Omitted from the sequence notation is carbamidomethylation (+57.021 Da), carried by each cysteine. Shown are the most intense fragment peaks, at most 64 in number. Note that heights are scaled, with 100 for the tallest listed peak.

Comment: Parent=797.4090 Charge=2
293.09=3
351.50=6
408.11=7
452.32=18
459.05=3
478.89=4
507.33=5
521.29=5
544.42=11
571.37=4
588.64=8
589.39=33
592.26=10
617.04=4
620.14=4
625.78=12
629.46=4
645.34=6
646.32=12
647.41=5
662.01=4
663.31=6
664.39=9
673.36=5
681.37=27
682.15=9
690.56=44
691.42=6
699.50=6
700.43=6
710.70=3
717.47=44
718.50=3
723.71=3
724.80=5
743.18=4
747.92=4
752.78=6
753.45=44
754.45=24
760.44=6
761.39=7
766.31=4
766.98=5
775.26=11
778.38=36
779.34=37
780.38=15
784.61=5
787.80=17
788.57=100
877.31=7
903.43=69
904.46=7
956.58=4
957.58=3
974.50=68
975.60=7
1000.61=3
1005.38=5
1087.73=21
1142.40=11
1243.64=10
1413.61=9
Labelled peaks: 452.32 y4+; 507.33 b4+; 544.42 y9++; 571.37 y5-H2O+; 589.39 y5+; 592.26 a5+; 620.14 b5+; 625.78 y10++; 673.36 b6-H2O+; 681.37 y11-H2O++; 690.56 y11++; 699.50 y6-H2O+; 700.43 y6-NH3+; 717.47 y6+; 718.50 y6+ M+1; 747.92 y12++; 788.57 parent-H2O++; 877.31 b7+; 903.43 y7+; 904.46 y7+ M+1; 956.58 y8-H2O+; 974.50 y8+; 975.60 y8+ M+1; 1005.38 b8+; 1087.73 y9+; 1142.40 b9+; 1243.64 b10+; 1413.61 b12+
Sequence: VDEYLAWQHTGLR[Label:13C(6)]
Confidence: 99%
Formula: C66[13C]6H106N20O21 | Error: -0.5 ppm | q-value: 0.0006 | Species: Mus musculus | Precursor neutral mass: 1592.803 Da | Stretches of unproven order: G11-L12

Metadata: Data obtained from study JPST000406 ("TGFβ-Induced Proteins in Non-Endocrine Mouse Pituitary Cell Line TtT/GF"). Taxon: Mus musculus. Conditions of this sample: strain: TtT/GF; material: cultured cells; silac mix: vehicle (light) and SB431542 TGFβ receptor I inhibitor (heavy); fraction: fraction 8. Proteolysis: trypsin. Mass spectrometer used: LTQ Orbitrap. Expect fragment mass errors of up to 0.5 m/z.